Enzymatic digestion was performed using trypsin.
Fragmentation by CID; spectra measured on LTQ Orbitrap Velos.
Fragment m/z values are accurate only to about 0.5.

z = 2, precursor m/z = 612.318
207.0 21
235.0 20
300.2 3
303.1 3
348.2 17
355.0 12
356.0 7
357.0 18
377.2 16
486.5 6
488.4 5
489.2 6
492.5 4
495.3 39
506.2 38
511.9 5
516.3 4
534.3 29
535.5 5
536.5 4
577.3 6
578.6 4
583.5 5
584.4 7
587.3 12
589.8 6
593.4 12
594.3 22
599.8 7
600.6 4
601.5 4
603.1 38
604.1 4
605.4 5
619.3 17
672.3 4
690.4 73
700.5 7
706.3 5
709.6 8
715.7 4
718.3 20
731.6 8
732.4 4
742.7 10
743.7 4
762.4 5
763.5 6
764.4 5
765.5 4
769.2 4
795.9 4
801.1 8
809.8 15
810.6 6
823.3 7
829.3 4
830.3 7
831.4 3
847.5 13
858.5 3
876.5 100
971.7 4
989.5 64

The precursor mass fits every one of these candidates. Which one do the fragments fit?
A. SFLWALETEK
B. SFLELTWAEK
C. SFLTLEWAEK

The peptide is SFLWALETEK (A). The matched b and y ions number 13 for A, 5 for B and 5 for C.

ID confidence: confident, 99%
Fragment matches:
207.0 a2
235.0 b2
348.2 b3
377.2 y3
489.2 y4-NH3
495.3 y8^2
506.2 y4
516.3 b4-H2O
534.3 b4
535.5 b4+i
577.3 a5
587.3 b5-H2O
603.1 prec-H2O^2
605.4 b5
619.3 y5
672.3 y6-H2O
690.4 y6
718.3 b6
829.3 b7-H2O
847.5 b7
858.5 y7-H2O
876.5 y7
989.5 y8